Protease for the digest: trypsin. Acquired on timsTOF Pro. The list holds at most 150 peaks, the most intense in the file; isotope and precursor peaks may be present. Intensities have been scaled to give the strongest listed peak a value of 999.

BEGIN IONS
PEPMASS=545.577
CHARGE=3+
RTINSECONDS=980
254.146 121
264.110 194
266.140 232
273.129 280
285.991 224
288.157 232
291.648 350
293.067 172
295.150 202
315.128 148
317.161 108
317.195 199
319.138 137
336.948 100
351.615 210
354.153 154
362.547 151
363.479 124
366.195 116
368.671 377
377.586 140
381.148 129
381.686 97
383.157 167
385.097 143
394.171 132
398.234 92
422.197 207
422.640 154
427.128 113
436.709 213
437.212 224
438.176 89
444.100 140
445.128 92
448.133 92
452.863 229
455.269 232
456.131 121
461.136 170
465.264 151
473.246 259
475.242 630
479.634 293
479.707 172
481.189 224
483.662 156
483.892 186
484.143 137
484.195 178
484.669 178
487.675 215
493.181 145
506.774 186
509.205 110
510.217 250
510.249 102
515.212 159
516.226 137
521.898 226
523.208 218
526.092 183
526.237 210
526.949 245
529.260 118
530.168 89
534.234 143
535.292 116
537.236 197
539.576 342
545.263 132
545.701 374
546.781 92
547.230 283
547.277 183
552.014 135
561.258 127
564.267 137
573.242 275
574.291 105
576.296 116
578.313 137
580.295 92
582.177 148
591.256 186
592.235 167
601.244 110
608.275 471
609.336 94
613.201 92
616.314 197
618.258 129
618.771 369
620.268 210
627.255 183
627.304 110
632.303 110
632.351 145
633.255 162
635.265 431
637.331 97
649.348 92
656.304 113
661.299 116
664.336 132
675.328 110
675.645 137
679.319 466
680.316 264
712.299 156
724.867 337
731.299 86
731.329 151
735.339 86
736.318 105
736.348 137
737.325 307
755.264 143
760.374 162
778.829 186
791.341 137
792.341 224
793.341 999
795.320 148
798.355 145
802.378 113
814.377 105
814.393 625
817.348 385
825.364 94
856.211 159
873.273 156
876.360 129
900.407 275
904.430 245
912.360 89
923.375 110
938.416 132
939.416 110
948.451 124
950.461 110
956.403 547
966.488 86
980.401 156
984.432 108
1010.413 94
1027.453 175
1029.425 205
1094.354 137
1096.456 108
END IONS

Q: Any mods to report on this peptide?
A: Yes, list carbamidomethylation on C11.

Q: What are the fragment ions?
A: y3 (475.242); y4 (635.265); y5 (736.318); y5++ (368.671); y6 (793.341); y7 (956.403); y8 (1027.453); y13+++ (521.898); b4 (381.148); b5 (509.205); b6 (608.275); b7 (679.319); y2-NH3 (295.150); y4-NH3 (618.258); y8-NH3 (1010.413); y10-H2O++ (618.771); b6-NH3 (591.256); b7-H2O (661.299); b8-NH3 (825.364); precursor-H2O+++ (539.576); internal DGHQ (438.176); b7 M+1 (680.316)

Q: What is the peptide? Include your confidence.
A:
1) ADGHQVAYGTC[+57.0215]YHR 99%